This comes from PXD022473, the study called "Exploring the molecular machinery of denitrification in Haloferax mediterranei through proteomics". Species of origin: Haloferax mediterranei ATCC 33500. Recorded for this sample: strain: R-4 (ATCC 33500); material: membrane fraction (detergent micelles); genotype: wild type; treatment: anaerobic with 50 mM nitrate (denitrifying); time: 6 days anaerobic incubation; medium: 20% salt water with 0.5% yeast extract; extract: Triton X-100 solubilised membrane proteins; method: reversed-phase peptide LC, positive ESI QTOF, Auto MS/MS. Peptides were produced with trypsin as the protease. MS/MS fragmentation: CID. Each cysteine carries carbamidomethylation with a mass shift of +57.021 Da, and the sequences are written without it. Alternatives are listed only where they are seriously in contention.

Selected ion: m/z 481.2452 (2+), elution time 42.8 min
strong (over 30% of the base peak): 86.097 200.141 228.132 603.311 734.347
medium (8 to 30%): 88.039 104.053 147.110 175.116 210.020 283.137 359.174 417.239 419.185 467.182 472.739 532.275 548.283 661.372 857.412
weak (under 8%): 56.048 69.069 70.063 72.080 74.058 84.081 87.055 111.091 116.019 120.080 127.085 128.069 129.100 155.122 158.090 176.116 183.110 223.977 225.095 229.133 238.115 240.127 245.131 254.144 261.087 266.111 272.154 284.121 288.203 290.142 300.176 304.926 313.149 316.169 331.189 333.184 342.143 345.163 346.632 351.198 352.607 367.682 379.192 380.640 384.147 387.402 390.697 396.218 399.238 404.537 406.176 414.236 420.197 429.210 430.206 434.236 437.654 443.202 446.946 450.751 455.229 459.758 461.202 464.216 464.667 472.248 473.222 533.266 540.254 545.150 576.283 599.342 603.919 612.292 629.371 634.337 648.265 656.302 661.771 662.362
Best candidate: NLMAIEDR, 99%
Modified residues: none; Formula: C39H68N12O14S; Theoretical neutral mass: 960.4699 Da; Error: +6.2 ppm; Matched intensity: 53%; Bonds covered: 6 of 7; Protein: A-type ATP synthase subunit D (atpD, I3R1D4); Residues: 11-18; Organism: Haloferax mediterranei; Observed mass: 960.476 Da; Residues the ladder does not order: N1-L2
Interpreted peaks: 86.097: immonium L/I; 87.055: a1; 88.039: immonium D; 104.053: immonium M; 158.090: y1-17; 175.116: y1; 200.141: a2; 228.132: b2; 245.131: int. LM; 290.142: y2; 316.169: int. LMA; 342.143: b3-17; 359.174: b3; 367.682: y6^2+; 419.185: y3; 430.206: b4; 532.275: y4; 603.311: y5; 734.347: y6